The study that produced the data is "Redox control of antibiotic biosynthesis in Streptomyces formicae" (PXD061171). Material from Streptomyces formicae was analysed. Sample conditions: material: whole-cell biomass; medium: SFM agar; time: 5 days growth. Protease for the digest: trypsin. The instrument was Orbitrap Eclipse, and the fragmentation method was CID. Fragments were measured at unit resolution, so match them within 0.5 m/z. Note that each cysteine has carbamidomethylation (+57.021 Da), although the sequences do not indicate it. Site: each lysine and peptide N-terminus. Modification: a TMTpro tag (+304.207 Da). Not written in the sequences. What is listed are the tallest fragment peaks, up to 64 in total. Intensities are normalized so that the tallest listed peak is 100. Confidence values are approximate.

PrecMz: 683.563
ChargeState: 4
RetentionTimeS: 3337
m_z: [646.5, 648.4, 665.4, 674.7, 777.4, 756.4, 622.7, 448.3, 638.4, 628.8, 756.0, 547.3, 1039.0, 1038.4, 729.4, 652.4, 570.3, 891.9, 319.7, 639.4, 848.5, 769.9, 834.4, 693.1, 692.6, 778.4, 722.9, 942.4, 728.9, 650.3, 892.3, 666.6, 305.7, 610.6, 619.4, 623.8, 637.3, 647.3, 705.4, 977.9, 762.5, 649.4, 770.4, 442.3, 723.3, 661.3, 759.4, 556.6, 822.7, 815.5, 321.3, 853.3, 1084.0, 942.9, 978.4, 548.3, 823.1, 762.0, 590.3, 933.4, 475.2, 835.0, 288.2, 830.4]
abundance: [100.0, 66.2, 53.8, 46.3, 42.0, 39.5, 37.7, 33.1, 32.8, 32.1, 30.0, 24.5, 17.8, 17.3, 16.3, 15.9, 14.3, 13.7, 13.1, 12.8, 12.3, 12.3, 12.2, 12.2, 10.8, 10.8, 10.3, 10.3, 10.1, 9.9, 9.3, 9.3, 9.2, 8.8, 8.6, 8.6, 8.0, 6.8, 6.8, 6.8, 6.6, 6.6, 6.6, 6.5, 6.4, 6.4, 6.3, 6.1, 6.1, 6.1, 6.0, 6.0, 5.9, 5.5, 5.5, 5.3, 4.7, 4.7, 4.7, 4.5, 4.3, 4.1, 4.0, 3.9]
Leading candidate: HPVPEADDEDEEDTAETVCLR
ID confidence: near certain
Mods: only the fixed ones
Share of listed intensity explained: 36%
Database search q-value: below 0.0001
Protein match: Putative secreted protein (KY5_6592c, A0A291QIJ2)
Position in protein: 336-356
Species: Streptomyces formicae
Measured neutral mass: 2730.223 Da
Order not fixed by the main ion series: P2-V3, P4-D10, L20-R21
Peaks accounted for:
288.2 → y2
319.7 → b3²⁺
442.3 → b1
448.3 → y3
547.3 → y4
548.3 → y4 iso1
638.4 → b3
639.4 → b3 iso1
648.4 → y5
649.4 → y5 iso1
705.4 → b10²⁺
759.4 → y6-H2O
769.9 → b11²⁺
777.4 → y6
778.4 → y6 iso1
830.4 → y7-H2O
834.4 → b12²⁺
848.5 → y7
891.9 → b13²⁺
933.4 → b14-H2O²⁺
942.4 → b14²⁺
977.9 → b15²⁺
1084.0 → b17-H2O²⁺